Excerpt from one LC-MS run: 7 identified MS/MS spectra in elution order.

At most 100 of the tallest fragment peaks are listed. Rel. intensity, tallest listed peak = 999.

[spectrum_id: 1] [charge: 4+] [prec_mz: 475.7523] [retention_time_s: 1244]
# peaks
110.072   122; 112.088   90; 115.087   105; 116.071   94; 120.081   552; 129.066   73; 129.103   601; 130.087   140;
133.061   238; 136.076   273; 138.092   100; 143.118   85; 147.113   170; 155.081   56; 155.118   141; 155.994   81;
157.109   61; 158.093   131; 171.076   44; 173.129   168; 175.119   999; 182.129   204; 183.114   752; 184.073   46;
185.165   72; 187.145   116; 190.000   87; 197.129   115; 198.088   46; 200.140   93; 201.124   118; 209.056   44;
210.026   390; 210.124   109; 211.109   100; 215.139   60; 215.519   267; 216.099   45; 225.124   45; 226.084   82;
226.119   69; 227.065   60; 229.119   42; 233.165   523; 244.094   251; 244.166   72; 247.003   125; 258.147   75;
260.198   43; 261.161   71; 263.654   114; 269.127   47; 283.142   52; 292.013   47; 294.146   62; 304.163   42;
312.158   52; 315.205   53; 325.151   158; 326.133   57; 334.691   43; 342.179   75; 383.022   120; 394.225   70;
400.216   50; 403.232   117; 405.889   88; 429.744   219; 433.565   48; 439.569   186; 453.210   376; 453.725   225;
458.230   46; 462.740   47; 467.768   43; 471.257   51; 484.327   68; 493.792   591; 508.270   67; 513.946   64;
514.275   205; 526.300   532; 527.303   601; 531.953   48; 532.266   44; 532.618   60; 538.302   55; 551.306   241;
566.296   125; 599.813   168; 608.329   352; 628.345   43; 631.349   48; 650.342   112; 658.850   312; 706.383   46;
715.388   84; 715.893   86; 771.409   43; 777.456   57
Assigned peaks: {"imm R-NH3": 112.088, "y1-H2O": 157.109, "y1-NH3": 158.093, "y1": 175.119, "a2": 200.140, "b2-H2O": 210.124, "b2-NH3": 211.109, "y2": 304.163, "b3-H2O": 325.151, "b3-NH3": 326.133, "y6^2+": 394.225, "y3": 403.232, "y10^3+": 405.889, "y7^2+": 429.744, "y11^3+": 439.569, "b4-H2O": 453.210, "y8^2+": 493.792, "y9^2+": 551.306, "b5-H2O": 566.296, "y10-NH3^2+": 599.813, "y10^2+": 608.329, "y5": 631.349, "y11-NH3^2+": 650.342, "y11^2+": 658.850, "y12-H2O^2+": 706.383, "y12^2+": 715.388, "y12^2+ isotope": 715.893}
Interpretation: QVDQLTNDKARVEVER
P(correct): 0.99
Formula: C78H134N26O29
Mass error: -0.5 ppm
Cleavages seen: 11 of 15
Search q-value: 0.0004

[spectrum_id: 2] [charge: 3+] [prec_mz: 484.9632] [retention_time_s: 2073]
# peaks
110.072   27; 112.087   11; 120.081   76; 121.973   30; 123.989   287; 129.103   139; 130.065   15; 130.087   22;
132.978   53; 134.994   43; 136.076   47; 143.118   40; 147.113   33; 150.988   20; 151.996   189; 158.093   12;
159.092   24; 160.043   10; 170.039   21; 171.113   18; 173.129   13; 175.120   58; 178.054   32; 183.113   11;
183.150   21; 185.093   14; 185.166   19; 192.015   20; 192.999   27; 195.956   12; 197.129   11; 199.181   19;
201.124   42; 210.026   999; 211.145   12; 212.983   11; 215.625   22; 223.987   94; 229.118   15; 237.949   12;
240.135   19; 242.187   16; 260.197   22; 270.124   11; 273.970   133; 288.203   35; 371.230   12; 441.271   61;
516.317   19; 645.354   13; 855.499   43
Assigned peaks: {"imm R-NH3": 112.087, "y1-NH3": 158.093, "y1": 175.120, "a2": 201.124, "b2": 229.118, "y2": 288.203, "y4": 516.317, "y5": 645.354, "y7": 855.499}
Interpretation: VEKLKPLEVELR
P(correct): 0.90
Formula: C66H117N17O19
Mass error: -2.3 ppm
Cleavages seen: 6 of 11
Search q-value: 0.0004

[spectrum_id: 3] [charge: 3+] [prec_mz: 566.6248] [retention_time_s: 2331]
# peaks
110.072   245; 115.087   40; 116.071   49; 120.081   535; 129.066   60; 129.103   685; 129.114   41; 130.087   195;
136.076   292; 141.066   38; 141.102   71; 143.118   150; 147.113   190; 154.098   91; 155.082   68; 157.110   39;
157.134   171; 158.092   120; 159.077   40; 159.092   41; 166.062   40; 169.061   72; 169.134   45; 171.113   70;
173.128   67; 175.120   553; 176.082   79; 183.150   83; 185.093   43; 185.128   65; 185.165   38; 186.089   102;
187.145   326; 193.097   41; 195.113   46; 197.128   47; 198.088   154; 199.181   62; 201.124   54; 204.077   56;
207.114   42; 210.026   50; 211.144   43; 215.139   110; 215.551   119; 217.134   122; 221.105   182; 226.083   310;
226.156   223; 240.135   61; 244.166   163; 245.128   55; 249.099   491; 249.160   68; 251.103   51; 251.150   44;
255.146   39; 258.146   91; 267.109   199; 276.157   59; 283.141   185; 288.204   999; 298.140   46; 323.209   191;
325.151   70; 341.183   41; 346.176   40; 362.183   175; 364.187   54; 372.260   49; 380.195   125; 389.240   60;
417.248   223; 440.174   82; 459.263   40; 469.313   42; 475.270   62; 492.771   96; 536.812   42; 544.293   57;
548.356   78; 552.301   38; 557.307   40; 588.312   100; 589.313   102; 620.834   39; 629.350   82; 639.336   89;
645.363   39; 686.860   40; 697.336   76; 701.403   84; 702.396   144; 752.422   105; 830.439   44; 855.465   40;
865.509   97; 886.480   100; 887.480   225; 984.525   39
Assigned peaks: {"imm R": 129.114, "y1-H2O": 157.110, "y1-NH3": 158.092, "y1": 175.120, "a3": 298.140, "y3": 417.248, "y9^2+": 536.812, "y11-NH3^2+": 620.834, "y11^2+": 629.350, "y5": 645.363, "y12^2+": 686.860, "y7-NH3": 855.465}
Interpretation: [-17.0265]-QDVDNASLARLDLER
P(correct): 0.90
Formula: C70H116N22O27
Mass error: +8.6 ppm
Cleavages seen: 6 of 14
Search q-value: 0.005

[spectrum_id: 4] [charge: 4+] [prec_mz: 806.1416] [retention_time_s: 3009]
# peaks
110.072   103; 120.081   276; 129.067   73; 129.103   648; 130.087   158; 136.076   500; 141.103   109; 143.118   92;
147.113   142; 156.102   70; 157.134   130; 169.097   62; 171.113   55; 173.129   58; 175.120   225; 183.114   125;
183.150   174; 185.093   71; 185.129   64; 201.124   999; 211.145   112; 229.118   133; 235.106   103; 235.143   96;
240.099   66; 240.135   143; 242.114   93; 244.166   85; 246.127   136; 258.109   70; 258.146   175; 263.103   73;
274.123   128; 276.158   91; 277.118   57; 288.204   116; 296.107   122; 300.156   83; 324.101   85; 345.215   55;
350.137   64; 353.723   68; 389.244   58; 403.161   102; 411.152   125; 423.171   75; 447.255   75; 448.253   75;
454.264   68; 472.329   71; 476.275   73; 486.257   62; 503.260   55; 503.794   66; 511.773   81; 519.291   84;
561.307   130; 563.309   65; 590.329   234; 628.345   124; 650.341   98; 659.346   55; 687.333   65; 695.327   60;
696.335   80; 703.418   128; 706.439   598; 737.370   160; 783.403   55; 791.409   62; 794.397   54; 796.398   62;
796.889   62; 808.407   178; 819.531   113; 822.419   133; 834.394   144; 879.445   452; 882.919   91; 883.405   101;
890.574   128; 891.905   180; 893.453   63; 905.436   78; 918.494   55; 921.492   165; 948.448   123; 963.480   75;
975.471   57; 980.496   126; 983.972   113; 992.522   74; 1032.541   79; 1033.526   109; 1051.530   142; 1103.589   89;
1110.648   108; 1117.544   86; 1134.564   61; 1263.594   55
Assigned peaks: {"imm F": 120.081, "y1-H2O": 129.103, "y1-NH3": 130.087, "imm Y": 136.076, "y1": 147.113, "a2": 201.124, "b2": 229.118, "y2-H2O": 258.146, "y2": 276.158, "int. ALD": 300.156, "y3": 389.244, "int. C[+57.0215]YV": 423.171, "y4": 476.275, "b4": 486.257, "y5": 563.309, "y6": 650.341, "y7": 737.370, "y8": 808.407, "b8-H2O": 1032.541, "b8-NH3": 1033.526}
Interpretation: DIKEKLC[+57.0215]YVALDFEQEMAMVASSSSLEK
P(correct): 0.90
Formula: C139H225N33O48S3
Mass error: +1.0 ppm
Cleavages seen: 10 of 27
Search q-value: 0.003

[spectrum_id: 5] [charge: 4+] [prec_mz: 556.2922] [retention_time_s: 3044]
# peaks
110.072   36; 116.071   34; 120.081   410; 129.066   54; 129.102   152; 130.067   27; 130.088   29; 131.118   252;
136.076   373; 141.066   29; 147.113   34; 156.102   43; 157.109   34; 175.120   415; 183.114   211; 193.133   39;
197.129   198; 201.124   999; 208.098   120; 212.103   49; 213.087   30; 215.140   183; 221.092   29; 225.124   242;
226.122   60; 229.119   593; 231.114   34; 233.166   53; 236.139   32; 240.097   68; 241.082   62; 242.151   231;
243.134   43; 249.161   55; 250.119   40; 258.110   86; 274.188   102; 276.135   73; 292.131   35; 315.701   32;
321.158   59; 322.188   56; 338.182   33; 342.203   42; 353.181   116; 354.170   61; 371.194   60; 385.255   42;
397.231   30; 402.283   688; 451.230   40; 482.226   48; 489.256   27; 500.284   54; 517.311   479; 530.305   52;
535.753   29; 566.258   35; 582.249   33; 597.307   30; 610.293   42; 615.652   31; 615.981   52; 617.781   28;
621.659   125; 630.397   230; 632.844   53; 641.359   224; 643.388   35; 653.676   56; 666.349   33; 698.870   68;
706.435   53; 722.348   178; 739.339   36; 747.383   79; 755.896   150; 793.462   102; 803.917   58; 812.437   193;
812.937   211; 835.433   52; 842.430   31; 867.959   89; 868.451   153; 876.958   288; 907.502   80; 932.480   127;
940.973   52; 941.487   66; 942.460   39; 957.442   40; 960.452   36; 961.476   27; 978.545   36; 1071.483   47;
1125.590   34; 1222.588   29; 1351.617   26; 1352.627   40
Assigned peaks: {"imm F": 120.081, "imm Y": 136.076, "y1-H2O": 157.109, "y1": 175.120, "y3-NH3^2+": 193.133, "a2": 201.124, "int. EL-CO": 215.140, "int. EL-H2O": 225.124, "b2": 229.119, "int. QE-H2O": 240.097, "int. LQ": 242.151, "int. EL": 243.134, "int. QE": 258.110, "y2": 274.188, "y5^2+": 315.701, "b3": 342.203, "int. ELQ-H2O": 353.181, "int. ELQ": 371.194, "y3-NH3": 385.255, "y6^2+": 397.231, "y3": 402.283, "int. RFAN": 489.256, "y4-NH3": 500.284, "y4": 517.311, "y5": 630.397, "y10-NH3^2+": 632.844, "y10^2+": 641.359, "y11^2+": 698.870, "y12-NH3^2+": 747.383, "y12^2+": 755.896, "y6": 793.462, "y13-NH3^2+": 803.917, "y13^2+": 812.437, "y13^2+ isotope": 812.937, "y14-H2O^2+": 867.959, "y14-NH3^2+": 868.451, "y14^2+": 876.958, "y7": 907.502, "y15-NH3^2+": 932.480, "y8": 978.545}
Interpretation: VELQELNDRFANYIDKVR
P(correct): 0.99
Formula: C98H156N28O31
Mass error: -4.2 ppm
Cleavages seen: 15 of 17
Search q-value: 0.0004

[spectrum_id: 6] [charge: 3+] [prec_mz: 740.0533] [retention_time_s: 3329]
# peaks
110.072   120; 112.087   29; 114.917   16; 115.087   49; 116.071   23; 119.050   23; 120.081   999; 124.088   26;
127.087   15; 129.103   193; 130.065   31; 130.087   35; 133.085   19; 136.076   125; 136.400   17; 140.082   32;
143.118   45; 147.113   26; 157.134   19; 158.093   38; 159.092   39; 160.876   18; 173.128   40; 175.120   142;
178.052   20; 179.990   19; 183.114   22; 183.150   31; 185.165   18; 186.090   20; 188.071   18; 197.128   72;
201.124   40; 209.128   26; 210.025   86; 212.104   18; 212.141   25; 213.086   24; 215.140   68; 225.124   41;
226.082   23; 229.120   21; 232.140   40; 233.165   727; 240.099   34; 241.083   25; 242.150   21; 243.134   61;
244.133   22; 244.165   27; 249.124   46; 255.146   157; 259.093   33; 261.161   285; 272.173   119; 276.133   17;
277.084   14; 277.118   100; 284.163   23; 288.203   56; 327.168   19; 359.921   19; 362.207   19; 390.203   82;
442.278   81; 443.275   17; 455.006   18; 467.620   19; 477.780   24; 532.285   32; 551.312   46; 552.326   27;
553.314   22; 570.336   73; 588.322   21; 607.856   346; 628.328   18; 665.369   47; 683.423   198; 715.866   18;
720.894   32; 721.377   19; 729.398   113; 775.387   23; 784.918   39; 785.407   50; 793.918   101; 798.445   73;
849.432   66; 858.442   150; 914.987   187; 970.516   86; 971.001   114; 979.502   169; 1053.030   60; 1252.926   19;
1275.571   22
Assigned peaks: {"imm R-NH3": 112.087, "imm F": 120.081, "y1-NH3": 158.093, "y1": 175.120, "int. QG": 186.090, "int. DL-CO": 201.124, "int. EL-CO": 215.140, "int. EL-H2O": 225.124, "int. DL": 229.120, "a2": 233.165, "int. EE-H2O": 241.083, "int. IQ": 242.150, "int. EL": 243.134, "int. FE-CO": 249.124, "y2-NH3": 255.146, "int. EE": 259.093, "b2": 261.161, "y2": 272.173, "int. FE": 277.118, "a3": 362.207, "b3": 390.203, "y4": 442.278, "y8^2+": 477.780, "int. DLFR": 532.285, "y9^2+": 551.312, "y5-NH3": 553.314, "y5": 570.336, "y10^2+": 607.856, "y11^2+": 665.369, "y6": 683.423, "y12-NH3^2+": 720.894, "y12^2+": 729.398, "y13-H2O^2+": 784.918, "y13-NH3^2+": 785.407, "y13^2+": 793.918, "y7": 798.445, "y14-H2O^2+": 849.432, "y14^2+": 858.442, "y15^2+": 914.987, "y16-NH3^2+": 971.001, "y16^2+": 979.502, "y17^2+": 1053.030}
Interpretation: LFELEEQDLFRDIQGLPR
P(correct): 0.99
Formula: C100H156N26O31
Mass error: -2.2 ppm
Cleavages seen: 16 of 17
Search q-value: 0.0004

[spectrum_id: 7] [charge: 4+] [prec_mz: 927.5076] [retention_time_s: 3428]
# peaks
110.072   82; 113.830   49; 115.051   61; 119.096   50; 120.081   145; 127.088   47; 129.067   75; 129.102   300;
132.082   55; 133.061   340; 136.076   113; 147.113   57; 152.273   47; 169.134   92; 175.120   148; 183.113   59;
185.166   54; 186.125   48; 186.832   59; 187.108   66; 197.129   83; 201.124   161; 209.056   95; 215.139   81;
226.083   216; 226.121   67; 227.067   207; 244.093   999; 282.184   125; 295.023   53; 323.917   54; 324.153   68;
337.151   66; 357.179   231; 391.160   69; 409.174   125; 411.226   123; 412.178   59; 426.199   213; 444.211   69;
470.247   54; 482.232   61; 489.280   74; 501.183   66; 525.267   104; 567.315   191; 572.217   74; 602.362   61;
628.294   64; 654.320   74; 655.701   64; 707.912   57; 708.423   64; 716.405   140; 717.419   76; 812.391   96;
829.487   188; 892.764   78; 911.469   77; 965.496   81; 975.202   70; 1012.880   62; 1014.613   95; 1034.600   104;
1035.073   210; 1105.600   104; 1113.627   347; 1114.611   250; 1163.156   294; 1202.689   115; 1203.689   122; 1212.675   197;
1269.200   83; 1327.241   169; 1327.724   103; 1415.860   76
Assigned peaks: {"y1": 175.120, "int. LS-H2O": 183.113, "int. GK": 186.125, "int. SV": 187.108, "int. LS": 201.124, "b2-H2O": 226.083, "b2-NH3": 227.067, "b2": 244.093, "b3": 357.179, "b4-H2O": 426.199, "b4": 444.211, "y4": 489.280, "b5-H2O": 525.267, "y5": 602.362, "int. PGRLDD": 654.320, "y13^2+": 707.912, "y6": 716.405, "y7": 829.487, "y9": 1014.613, "y21^2+": 1113.627, "y22^2+": 1163.156, "y11": 1202.689, "y23-H2O^2+": 1203.689, "y23^2+": 1212.675}
Interpretation: DQLSVLENGVDIVVGTPGRLDDLVSTGKLNLSQVR
P(correct): 0.90
Formula: C159H272N46O55
Mass error: +3.0 ppm
Cleavages seen: 14 of 34
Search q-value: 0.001

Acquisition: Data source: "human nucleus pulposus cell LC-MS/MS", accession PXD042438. Sampled organism(s): Homo sapiens. Human nucleus pulposus cells were used to immunoprecipitate endogenous TFEB in order to identify TFEB-binding proteins and check TFEB lysine methylation status in the context of intervertebral disc degeneration. The single deposited run is a processed search result of the TFEB co-immunoprecipitate. Sample details: material: nucleus pulposus cells; extract: co-immunoprecipitate, SDS-PAGE in-gel digest. Proteins were subjected to digestion with trypsin. The instrument in this experiment was Q Exactive; ions were fragmented by HCD.